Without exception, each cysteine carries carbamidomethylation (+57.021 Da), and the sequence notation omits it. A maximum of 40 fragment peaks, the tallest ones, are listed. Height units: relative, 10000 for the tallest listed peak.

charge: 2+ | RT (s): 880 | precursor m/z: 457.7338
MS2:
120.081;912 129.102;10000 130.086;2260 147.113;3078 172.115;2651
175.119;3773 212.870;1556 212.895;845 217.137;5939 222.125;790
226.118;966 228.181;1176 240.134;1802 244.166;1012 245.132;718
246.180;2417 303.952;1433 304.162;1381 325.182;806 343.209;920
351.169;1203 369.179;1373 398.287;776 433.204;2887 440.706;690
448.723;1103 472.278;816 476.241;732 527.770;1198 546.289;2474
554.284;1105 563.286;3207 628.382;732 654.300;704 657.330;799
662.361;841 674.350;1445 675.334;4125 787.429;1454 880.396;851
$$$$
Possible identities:
#1 (pyro)-QKEIEER	secure
Molecular formula: C38H63N11O15 | Calculated mass: 913.4505 Da | Precursor error: +2.8 ppm | Explained intensity: 30% | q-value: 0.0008 | Neutral mass: 913.453 Da | Order not shown by the fragments: Q1-K2
Labelled peaks:
m/z 175.119: y1
m/z 304.162: y2
m/z 433.204: y3
m/z 546.289: y4
m/z 675.334: y5
m/z 240.134: b2
m/z 369.179: b3
m/z 657.330: y5-H2O
m/z 222.125: b2-H2O
m/z 351.169: b3-H2O
m/z 448.723: precursor-H2O++

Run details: The sample originates from Homo sapiens. Sample details: strain: RD cell line; EV-A71 strain H; material: cells; medium: DMEM with 2% FBS; treatment: EV-A71 infection + vehicle (PBS); dose: MOI 0.01; time: 24 h. Enzyme used for proteolysis: trypsin. Spectra were recorded on Q Exactive HF using HCD fragmentation.